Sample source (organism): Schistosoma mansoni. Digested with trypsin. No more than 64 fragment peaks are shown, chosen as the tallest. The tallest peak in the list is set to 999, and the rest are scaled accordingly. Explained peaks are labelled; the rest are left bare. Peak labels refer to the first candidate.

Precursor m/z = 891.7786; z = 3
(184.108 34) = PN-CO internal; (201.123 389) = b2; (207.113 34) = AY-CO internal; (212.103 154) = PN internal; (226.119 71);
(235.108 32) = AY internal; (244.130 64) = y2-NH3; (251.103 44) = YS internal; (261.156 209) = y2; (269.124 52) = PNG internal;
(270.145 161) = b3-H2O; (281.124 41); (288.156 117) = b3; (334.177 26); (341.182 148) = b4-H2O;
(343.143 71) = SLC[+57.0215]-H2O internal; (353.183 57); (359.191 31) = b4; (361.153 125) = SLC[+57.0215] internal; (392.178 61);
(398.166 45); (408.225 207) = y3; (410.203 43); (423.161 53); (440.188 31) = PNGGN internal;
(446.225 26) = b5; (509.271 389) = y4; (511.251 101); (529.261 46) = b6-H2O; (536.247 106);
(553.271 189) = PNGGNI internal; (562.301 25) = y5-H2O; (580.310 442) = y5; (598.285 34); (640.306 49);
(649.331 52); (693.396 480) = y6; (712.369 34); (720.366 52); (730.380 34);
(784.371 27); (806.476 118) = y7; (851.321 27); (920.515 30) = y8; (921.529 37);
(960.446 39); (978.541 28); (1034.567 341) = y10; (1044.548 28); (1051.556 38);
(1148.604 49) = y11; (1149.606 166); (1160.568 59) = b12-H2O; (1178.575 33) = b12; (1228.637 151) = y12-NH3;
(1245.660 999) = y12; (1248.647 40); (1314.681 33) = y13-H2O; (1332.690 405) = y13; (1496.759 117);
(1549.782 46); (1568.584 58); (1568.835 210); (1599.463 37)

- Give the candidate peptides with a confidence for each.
  #1 SLSASTSLC[+57.0215]SLAYSPNGGNILATFNK: 99%

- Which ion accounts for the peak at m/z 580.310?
  The peak at m/z 580.310 is assigned to y5, which represents the last 5 residues (ATFNK), charge 1+.